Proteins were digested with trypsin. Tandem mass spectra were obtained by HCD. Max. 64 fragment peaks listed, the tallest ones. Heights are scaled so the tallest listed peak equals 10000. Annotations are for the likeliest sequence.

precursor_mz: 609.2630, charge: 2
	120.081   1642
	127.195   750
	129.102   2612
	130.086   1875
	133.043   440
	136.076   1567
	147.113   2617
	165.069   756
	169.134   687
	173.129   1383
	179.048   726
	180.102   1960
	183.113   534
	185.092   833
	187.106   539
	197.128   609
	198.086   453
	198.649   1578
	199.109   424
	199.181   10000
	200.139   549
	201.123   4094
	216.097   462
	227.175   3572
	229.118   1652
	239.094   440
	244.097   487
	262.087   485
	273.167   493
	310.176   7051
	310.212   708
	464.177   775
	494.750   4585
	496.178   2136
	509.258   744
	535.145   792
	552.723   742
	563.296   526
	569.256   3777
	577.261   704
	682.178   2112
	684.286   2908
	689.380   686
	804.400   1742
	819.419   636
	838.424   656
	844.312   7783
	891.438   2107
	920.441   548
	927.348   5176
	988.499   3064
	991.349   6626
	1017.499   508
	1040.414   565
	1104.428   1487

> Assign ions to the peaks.
147.113 y1 +K
310.176 y2 +Y
569.256 y5 +GSD
684.286 y6 +D
844.312 y7 +C(cam)
991.349 y8 +M(ox)
496.178 y8 2+
1104.428 y9 +L
552.723 y9 2+
227.175 b2 +LL
129.102 y1-H2O
130.086 y1-NH3
927.348 y8-CH4SO
464.177 y8-CH4SO 2+
310.212 b3-CH4SO
199.181 a2
577.261 parent-CH4SO 2+
133.043 imm. C(cam)
136.076 imm. Y

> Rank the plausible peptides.
LLM(ox)C(cam)DGSDYK
Posterior probability: 0.99

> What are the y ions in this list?
y1, y2, y5, y6, y7, y8 and y9.

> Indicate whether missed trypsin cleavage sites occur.
No missed sites.